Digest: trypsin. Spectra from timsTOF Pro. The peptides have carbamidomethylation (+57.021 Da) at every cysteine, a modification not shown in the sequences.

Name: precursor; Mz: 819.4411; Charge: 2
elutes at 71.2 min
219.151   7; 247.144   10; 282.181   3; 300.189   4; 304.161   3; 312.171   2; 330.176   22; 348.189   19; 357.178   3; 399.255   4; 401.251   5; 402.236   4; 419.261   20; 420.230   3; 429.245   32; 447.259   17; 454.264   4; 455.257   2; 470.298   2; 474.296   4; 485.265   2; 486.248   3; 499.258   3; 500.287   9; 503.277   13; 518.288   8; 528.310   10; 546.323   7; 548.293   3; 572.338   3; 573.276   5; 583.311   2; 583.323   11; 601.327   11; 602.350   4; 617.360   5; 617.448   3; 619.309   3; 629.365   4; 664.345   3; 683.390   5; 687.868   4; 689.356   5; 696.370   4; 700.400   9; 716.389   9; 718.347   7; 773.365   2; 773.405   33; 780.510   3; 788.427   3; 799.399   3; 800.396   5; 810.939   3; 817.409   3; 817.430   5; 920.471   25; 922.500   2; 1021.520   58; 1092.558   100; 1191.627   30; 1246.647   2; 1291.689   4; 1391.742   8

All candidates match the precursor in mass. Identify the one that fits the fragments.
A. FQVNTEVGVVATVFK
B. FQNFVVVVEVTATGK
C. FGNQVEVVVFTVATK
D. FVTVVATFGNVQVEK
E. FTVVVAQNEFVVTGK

D

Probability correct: 0.99
Peak annotations: 219.15 a2 | 247.14 b2 | 282.18 int. VTV-H2O | 300.19 int. VTV | 330.18 b3-H2O | 348.19 b3 | 399.26 int. VTVV | 419.26 a4 | 429.25 b4-H2O | 447.26 b4 | 485.27 y4-H2O | 486.25 y4-NH3 | 503.28 y4 | 528.31 b5-H2O | 546.32 b5 | 602.35 y5 | 617.36 b6 | 687.87 y13-NH3++ | 696.37 y13++ | 700.40 b7-H2O | 716.39 y6 | 773.41 y7 | 810.94 precursor-NH3++ | 920.47 y8 | 922.50 b9 | 1021.52 y9 | 1092.56 y10 | 1191.63 y11 | 1246.65 b12-NH3 | 1391.74 y13